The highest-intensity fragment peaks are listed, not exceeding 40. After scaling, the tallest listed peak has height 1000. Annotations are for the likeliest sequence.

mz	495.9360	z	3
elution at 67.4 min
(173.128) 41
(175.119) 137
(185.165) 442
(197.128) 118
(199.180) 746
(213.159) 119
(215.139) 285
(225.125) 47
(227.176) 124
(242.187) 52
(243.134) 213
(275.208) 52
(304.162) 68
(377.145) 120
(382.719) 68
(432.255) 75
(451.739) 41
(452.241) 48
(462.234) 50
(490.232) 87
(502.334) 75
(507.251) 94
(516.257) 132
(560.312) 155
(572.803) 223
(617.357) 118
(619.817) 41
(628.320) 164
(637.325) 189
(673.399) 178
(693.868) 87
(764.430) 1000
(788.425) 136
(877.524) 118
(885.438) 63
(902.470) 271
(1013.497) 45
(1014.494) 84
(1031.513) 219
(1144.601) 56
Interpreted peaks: y1 (175.119) | a2 (185.165) | b2 (213.159) | int LE-CO (215.139) | int LE-H2O (225.125) | int LE (243.134) | y2 (304.162) | y3 (432.255) | y7²⁺ (451.739) | y8-H2O²⁺ (507.251) | y8²⁺ (516.257) | y4 (560.312) | y9²⁺ (572.803) | y10-H2O²⁺ (628.320) | y10²⁺ (637.325) | y5 (673.399) | y11²⁺ (693.868) | y6 (788.425) | y7-NH3 (885.438) | y7 (902.470) | y8-H2O (1013.497) | y8-NH3 (1014.494) | y8 (1031.513) | y9 (1144.601)
Likeliest peptide: VLELENDLQKER 99%
Monoisotopic mass: 1484.7835 Da; Mass error: +1.8 ppm; Bonds covered: 11 of 11; Protein match: Huntingtin-interacting protein 1 (Hip1, Q8VD75); Protein's organism: Mus musculus; Stretches of unproven order: none

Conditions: Organism(s): Mus musculus. Proteolytic enzyme: trypsin. Data were collected with HCD fragmentation on Orbitrap Exploris 480.